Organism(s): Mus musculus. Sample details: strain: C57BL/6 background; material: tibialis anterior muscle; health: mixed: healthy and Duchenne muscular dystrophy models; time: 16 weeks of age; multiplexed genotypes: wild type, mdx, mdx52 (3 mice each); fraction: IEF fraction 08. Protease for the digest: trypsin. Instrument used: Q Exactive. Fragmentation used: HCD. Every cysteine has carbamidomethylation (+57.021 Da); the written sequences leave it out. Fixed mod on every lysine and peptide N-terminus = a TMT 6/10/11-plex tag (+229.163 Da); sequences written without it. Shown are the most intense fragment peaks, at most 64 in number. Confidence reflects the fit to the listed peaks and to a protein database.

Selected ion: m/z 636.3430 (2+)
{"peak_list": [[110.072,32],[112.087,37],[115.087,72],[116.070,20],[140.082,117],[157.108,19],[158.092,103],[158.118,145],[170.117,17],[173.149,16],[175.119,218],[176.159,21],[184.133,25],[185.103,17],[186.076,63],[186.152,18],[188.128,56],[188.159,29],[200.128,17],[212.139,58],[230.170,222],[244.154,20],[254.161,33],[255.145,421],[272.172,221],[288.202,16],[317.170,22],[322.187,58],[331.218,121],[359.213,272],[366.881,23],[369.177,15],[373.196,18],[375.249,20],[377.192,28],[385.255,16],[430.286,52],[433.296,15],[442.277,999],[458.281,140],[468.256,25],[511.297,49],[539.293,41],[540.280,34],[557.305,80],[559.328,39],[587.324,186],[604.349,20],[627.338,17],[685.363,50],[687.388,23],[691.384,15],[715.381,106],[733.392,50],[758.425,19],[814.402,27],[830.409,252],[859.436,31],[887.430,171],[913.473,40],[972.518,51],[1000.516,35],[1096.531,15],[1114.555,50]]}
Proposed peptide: EVQ[+0.9840]QDPGLR
Chance of being right: 0.75
Neutral mass: 1270.671 Da
Identified fragments:
- y4, 442.277
- b1, 359.213
- b5, 830.409
- whole tag, 230.170
- y1, 175.119
- b3, 587.324
- b2, 458.281
- a1, 331.218
- b4, 715.381
- y1-NH3, 158.092
- y5, 557.305
- a2, 430.286
- y6, 685.363
- y5-H2O, 539.293
- y8, 913.473
- a3, 559.328
- R-NH3 immonium, 112.087
- y5-NH3, 540.280
- y7, 814.402
- a4, 687.388
- y1-H2O, 157.108
- precursor-H2O++, 627.338
- y2, 288.202